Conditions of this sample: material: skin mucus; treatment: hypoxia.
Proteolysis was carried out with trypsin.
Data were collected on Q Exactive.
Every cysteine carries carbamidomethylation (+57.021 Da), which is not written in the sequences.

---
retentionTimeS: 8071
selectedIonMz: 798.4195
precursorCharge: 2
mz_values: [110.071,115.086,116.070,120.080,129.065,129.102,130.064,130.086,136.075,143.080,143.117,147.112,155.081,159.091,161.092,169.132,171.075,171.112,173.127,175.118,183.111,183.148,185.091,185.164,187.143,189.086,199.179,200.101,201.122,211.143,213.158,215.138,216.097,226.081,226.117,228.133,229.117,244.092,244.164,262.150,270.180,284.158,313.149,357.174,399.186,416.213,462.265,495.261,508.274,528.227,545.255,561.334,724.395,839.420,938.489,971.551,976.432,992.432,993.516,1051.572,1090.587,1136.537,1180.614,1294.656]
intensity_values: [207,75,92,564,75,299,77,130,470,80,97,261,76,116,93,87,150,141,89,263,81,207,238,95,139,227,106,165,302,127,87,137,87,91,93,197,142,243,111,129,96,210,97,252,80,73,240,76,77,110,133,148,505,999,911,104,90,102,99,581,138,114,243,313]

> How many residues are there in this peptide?
It contains 14 residues.

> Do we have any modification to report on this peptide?
No reportable modification.

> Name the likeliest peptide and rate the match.
STLNELVDYVTVSR
Confidence in the match: 99%

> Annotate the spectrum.
839.42 y7, 938.49 y8, 1051.57 y9, 724.40 y6, 136.08 imm Y, 1294.66 y11, 201.12 int. VT, 175.12 y1, 357.17 int. LNE, 244.09 int. NE, 1180.61 y10, 462.27 y4, 189.09 b2, 284.16 b3-H2O, 228.13 int. LN, 171.08 b2-H2O, 561.33 y5, 187.14 int. TL-CO, 215.14 int. TL, 545.26 b5, 262.15 y2, 528.23 b5-NH3, 185.16 int. LV-CO, 161.09 a2, 226.08 int. NE-H2O, 173.13 int. VT-CO, 213.16 int. LV, 216.10 int. NE-CO, 183.11 int. VT-H2O, 399.19 b4-NH3, 416.21 b4

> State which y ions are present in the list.
y1, y2, y4, y5, y6, y7, y8, y9, y10 and y11.

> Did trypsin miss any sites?
None were missed.

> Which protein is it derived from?
Protein phosphatase 2, regulatory subunit B', epsilon isoform b (PPP2R5E, A0A671WY78), residues 91 to 104.

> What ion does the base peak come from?
You are looking at y7 at m/z 839.420, which corresponds to the last 7 residues (DYVTVSR), charge 1+.